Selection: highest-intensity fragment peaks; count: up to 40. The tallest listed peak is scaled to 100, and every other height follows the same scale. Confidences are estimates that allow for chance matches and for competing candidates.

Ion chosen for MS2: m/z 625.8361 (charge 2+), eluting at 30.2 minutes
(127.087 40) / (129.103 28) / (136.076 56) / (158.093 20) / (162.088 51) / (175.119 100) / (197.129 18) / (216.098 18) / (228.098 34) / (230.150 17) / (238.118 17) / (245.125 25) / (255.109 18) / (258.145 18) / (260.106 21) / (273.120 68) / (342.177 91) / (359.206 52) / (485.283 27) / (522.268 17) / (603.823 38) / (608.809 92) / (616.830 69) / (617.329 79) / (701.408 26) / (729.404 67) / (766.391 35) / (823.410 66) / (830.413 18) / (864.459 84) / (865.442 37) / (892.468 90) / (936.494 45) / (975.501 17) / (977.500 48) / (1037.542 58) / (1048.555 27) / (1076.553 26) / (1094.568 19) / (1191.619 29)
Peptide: (cam)-RTLGPFYPSR - 75%
Assignments:
- imm. Y, 136.076
- y1-NH3, 158.093
- y1, 175.119
- y2-NH3, 245.125
- y3-NH3, 342.177
- y3, 359.206
- b4, 485.283
- y4, 522.268
- precursor-H2O++, 616.830
- precursor-NH3++, 617.329
- a6, 701.408
- b6, 729.404
- y6, 766.391
- y7, 823.410
- b7, 892.468
- y8, 936.494
- y9, 1037.542
- a9, 1048.555
- b9, 1076.553

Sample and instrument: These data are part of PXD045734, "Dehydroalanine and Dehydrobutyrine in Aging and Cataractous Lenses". The sample material stems from Homo sapiens. Cleavage enzyme: trypsin. Instrument used: Q Exactive. Fragmentation used: HCD.